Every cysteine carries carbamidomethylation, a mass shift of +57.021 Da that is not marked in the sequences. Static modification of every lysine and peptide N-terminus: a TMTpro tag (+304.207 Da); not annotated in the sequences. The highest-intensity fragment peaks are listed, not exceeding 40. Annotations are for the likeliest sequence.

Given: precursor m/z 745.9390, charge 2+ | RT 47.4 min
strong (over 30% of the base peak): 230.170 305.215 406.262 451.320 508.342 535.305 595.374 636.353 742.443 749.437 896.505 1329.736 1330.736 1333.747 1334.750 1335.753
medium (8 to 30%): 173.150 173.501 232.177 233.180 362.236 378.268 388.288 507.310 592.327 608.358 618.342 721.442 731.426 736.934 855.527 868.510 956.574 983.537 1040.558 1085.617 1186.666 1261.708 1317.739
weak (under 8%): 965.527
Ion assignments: 451.320 [y1 +K], 508.342 [y2 +G], 595.374 [y3 +S], 742.443 [y4 +F], 855.527 [y5 +L], 956.574 [y6 +T], 1085.617 [y7 +E], 406.262 [b1 +T], 535.305 [b2 +E], 636.353 [b3 +T], 749.437 [b4 +L], 896.505 [b5 +F], 983.537 [b6 +S], 1040.558 [b7 +G], 618.342 [b3-H2O], 731.426 [b4-H2O], 965.527 [b6-H2O], 378.268 [a1], 507.310 [a2], 608.358 [a3], 721.442 [a4], 868.510 [a5], 736.934 [precursor-H2O^2], 305.215 [cleaved tag]
Match: TETLFSGK
Match confidence: confident
Modified residues: only the fixed ones | Formula: C55[13C]14H113N11[15N]4O20 | Precursor error: -0.2 ppm | Explained intensity: 65% | Bond coverage: 7 of 7 | Protein match: G protein-regulated inducer of neurite outgrowth 1 (Gprin1, A0A8I6AJM0) | Protein positions: 375-382 | Neutral mass: 1489.863 Da | Stretches of unproven order: none

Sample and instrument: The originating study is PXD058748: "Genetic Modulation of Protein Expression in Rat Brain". Taxonomy: Rattus norvegicus. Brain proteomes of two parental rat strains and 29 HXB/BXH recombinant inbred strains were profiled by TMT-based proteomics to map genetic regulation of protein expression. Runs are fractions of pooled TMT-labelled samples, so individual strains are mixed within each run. Experimental condition: material: whole brain. Enzymatic digestion was performed using trypsin. Precursors were fragmented using HCD; instrument: Orbitrap Fusion.